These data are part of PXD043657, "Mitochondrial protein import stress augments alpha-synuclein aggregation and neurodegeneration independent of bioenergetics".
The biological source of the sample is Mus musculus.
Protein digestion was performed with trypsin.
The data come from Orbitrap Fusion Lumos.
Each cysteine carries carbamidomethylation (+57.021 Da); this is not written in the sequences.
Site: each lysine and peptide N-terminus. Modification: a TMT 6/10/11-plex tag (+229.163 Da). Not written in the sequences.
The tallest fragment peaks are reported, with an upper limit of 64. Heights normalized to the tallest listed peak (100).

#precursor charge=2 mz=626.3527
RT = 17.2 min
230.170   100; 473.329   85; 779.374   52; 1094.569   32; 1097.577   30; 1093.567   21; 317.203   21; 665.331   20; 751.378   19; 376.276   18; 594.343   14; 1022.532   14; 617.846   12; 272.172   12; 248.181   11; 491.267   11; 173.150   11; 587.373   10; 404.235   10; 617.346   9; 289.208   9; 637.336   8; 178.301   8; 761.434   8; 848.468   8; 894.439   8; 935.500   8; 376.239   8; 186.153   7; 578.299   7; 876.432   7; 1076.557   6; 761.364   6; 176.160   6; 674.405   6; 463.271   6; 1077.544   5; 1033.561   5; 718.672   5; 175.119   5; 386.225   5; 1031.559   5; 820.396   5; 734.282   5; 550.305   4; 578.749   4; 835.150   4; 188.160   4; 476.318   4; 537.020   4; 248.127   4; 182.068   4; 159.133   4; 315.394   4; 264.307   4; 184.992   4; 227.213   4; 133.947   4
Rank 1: SSSSSNPK
Probability correct: 99%
Other contenders: none
Chemical formula: C46[13C]8H92N12[15N]2O19 | Monoisotopic mass: 1250.6872 Da | Mass error: +2.9 ppm | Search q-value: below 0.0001 | From protein: NEDD4-like E3 ubiquitin-protein ligase WWP1 (Wwp1, Q8BZZ3) | Position in protein: 56-63 | Observed mass: 1250.691 Da | Order not shown by the fragments: none
Assigned peaks: tag ion (230.170); y2 (473.329); b6 (779.374); b1 (317.203); b5 (665.331); a6 (751.378); y1 (376.276); prec-H2O++ iso1 (617.846); b3 (491.267); y3 (587.373); b2 (404.235); prec-H2O++ (617.346); a1 (289.208); a5 (637.336); y5 (761.434); y6 (848.468); y7 (935.500); a2 (376.239); b4 (578.299); b7 (876.432); b6-H2O (761.364); y4 (674.405); a3 (463.271); b2-H2O (386.225); a4 (550.305)